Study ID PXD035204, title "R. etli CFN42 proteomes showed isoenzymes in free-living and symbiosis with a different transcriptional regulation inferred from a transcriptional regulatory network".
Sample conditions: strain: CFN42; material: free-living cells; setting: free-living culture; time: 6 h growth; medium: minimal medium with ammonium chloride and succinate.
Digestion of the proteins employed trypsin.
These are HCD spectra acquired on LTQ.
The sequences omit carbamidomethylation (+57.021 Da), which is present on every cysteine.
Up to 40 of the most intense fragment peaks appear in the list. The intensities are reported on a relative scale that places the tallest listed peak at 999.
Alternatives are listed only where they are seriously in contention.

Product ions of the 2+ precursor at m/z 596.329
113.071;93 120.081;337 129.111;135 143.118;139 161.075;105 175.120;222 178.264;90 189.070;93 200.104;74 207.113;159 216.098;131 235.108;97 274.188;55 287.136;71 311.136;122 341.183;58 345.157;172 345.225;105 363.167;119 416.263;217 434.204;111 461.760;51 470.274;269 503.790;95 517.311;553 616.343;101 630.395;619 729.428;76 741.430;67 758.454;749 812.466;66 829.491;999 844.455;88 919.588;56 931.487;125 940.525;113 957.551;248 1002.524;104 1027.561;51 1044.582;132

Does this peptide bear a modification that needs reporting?
Nope.

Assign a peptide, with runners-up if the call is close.
FSQAQLTAAVR 99%

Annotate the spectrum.
y8 = 829.491, y7 = 758.454, y6 = 630.395, y5 = 517.311, immonium F = 120.081, y9-H2O²⁺ = 470.274, y9 = 957.551, y1 = 175.120, y4 = 416.263, b3-H2O = 345.157, a2 = 207.113, y10 = 1044.582, internal SQ = 216.098, b3 = 363.167, y9-NH3 = 940.525, b4 = 434.204, y3 = 345.225, b2 = 235.108, internal QA = 200.104, internal SQA = 287.136, y7-NH3 = 741.430, y8-NH3 = 812.466, y2 = 274.188, y10-NH3 = 1027.561
Probably mixed in: GMASDIEIQAR (2+), giving b2 = 189.070, y5 = 616.343, y6 = 729.428, y7 = 844.455, y8 = 931.487, y9 = 1002.524